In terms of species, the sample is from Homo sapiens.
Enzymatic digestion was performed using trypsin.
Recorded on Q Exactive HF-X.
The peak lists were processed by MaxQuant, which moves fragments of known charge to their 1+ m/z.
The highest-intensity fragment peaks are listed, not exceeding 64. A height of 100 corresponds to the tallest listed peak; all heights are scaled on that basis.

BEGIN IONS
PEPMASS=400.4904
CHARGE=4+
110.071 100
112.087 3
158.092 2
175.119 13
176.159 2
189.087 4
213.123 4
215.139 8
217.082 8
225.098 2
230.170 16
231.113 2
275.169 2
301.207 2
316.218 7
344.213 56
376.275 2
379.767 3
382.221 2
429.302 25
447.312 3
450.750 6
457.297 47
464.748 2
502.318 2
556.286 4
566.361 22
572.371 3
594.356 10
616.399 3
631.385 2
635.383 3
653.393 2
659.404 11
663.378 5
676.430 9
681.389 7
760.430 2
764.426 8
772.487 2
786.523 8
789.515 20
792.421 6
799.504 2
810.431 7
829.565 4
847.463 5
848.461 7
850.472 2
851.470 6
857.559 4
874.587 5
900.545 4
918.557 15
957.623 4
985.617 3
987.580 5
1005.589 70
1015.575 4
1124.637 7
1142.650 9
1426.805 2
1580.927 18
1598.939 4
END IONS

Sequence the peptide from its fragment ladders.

With a charge of 4+, the precursor at m/z 400.4904 amounts to 1597.932 Da as a neutral molecule.

y ions in order from the C-terminus, measured from water plus a proton (19.018):
y1 175.119: +156.101 = R
y ion 676.430: +501.311 = an unresolved gap
y ion 789.515: +113.085 = L/I
y ion 918.557: +129.042 = E
y ion 1005.589: +87.032 = S
y ion 1142.650: +137.061 = H
How far from the last y ion to MH+? 456.29 = a mass that would fit A + R, or L/I + N, or Q + V, after taking off the terminal +229.16

b ions read from the N-terminal end; the starting point is a proton (1.007):
b1 344.213: +343.206 = N with the terminal +229.16
b2 457.297: +113.084 = L/I
b3 594.356: +137.059 = H
b4 681.389: +87.033 = S
b5 810.431: +129.042 = E

Combined: [TMT6plex]-NLHSEL[501.311 Da]R. These steps give only the mass of each gap. I and L are not distinguished.

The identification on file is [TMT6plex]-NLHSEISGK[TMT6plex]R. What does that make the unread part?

SGK[TMT6plex] weighs 501.311, for the gap of 501.311.
The peptide's calculated mass is 1597.931 Da.

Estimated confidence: 99%
Annotation: 110.071 -> H immonium, 1005.589 -> y7, 344.213 -> b1, 457.297 -> b2, 429.302 -> a2, 566.361 -> a3, 789.515 -> y5, 230.170 -> whole tag, 918.557 -> y6, 175.119 -> y1, 659.404 -> y4-NH3, 594.356 -> b3, 1142.650 -> y8, 676.430 -> y4, 217.082 -> int(SE), 1124.637 -> y8-H2O, 316.218 -> a1, 681.389 -> b4, 810.431 -> b5, 792.421 -> b5-H2O, 987.580 -> y7-H2O, 663.378 -> b4-H2O, 189.087 -> int(SE-CO), 1598.939 -> parent, 900.545 -> y6-H2O, 572.371 -> y3-NH3, 112.087 -> R-NH3 immonium, 772.487 -> y5-NH3, 653.393 -> a4, 158.092 -> y1-NH3, 225.098 -> int(HS), 502.318 -> int(SGK[TMT6plex])